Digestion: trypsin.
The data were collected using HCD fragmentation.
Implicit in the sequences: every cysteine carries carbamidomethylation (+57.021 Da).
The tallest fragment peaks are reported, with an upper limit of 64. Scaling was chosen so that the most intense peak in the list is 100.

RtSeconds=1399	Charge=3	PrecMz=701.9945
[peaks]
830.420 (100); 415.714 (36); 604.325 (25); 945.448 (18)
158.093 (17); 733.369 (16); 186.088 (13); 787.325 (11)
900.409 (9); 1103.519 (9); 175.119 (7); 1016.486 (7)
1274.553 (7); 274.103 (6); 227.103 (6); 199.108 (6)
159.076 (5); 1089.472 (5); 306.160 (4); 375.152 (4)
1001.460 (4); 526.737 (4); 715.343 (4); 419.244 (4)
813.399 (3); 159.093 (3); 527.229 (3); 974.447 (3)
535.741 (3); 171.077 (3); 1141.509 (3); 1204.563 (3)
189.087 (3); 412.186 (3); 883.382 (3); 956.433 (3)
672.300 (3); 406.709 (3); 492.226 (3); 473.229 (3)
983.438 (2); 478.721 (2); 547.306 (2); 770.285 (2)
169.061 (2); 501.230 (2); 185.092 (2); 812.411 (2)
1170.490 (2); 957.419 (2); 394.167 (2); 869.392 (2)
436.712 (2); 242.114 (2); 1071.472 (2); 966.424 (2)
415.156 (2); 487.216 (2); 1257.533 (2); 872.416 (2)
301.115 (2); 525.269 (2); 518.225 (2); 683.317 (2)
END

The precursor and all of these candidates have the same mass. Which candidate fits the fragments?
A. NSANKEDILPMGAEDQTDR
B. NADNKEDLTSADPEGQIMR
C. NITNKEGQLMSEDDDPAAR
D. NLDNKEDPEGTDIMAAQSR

Choice B (NADNKEDLTSADPEGQIMR). Matched b and y fragment ions: 3 for A, 23 for B, 1 for C and 1 for D.

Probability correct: 99%
Marked peaks: a2 at 158.093; internal SA at 159.076; b2-17 at 169.061; internal TS-18 at 171.077; y1 at 175.119; b2 at 186.088; internal TS at 189.087; internal PE-28 at 199.108; internal PE at 227.103; internal SAD at 274.103; b3 at 301.115; y2 at 306.160; internal TSAD at 375.152; b7^2 at 394.167; y7-18^2 at 406.709; internal PEGQ at 412.186; b4 at 415.156; y7^2 at 415.714; y3 at 419.244; y8^2 at 473.229; internal DNKE at 487.216; b9-18^2 at 492.226; b9^2 at 501.230; internal PEGQI at 525.269; b10-18^2 at 535.741; y4 at 547.306; y5 at 604.325; b6 at 672.300; y6 at 733.369; b7 at 787.325; y7-18 at 812.411; y7-17 at 813.399; y7 at 830.420; a8 at 872.416; b8-17 at 883.382; b8 at 900.409; y8 at 945.448; b18-18^2 at 956.433; b9-18 at 983.438; b9 at 1001.460; y9 at 1016.486; y10 at 1103.519; b11-18 at 1141.509; y11 at 1204.563; b12-17 at 1257.533; b12 at 1274.553